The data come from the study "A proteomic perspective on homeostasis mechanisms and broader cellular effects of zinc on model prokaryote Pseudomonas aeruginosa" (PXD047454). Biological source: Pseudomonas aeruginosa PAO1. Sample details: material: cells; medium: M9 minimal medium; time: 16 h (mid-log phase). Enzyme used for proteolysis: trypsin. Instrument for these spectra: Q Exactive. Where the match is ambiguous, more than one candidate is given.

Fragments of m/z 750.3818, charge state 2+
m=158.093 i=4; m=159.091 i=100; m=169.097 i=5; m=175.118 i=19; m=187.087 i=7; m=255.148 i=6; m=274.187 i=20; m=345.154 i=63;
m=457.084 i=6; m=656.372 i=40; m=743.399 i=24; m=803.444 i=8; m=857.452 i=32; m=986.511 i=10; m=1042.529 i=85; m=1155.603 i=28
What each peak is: 158.093 y1-NH3, 159.091 immonium W, 175.118 y1, 274.187 y2, 345.154 b3, 656.372 y6, 743.399 y7, 857.452 y8, 1042.529 y10, 1155.603 y11
Suggested sequence: TGWIGQNSPGVEVR (very high, 99%)
Intensity explained: 91%
Cleavages seen: 7 of 13
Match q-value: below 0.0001
Organism: Pseudomonas aeruginosa
Observed mass: 1498.749 Da
Order not fixed by the main ion series: T1-W3, G5-Q6, P9-E12